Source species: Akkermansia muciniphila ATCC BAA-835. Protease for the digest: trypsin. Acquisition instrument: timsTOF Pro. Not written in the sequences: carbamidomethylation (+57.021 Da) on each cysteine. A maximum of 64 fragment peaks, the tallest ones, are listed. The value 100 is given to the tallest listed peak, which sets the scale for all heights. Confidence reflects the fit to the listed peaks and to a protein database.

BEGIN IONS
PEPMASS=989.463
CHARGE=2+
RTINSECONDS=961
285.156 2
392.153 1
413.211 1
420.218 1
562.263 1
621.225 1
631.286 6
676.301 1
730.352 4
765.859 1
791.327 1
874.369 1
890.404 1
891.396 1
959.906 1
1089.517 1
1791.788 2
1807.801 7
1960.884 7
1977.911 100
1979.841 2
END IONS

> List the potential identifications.
AVNYNNDVCVVVSMEHK
ID confidence: 99%

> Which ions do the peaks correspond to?
b3: 285.156
y3: 413.211
b5: 562.263
y5: 631.286
b6: 676.301
y6: 730.352
y13^2: 765.859
b7: 791.327
b8: 890.404
y15: 1807.801
precursor: 1977.911

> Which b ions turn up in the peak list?
b3, b5, b6, b7 and b8.

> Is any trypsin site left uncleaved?
Zero missed sites.

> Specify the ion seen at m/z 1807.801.
m/z 1807.801 = y15; the last 15 residues (NYNNDVCVVVSMEHK), charge 1+.

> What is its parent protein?
Elongation factor P (efp, B2UQH2), residues 14 to 30.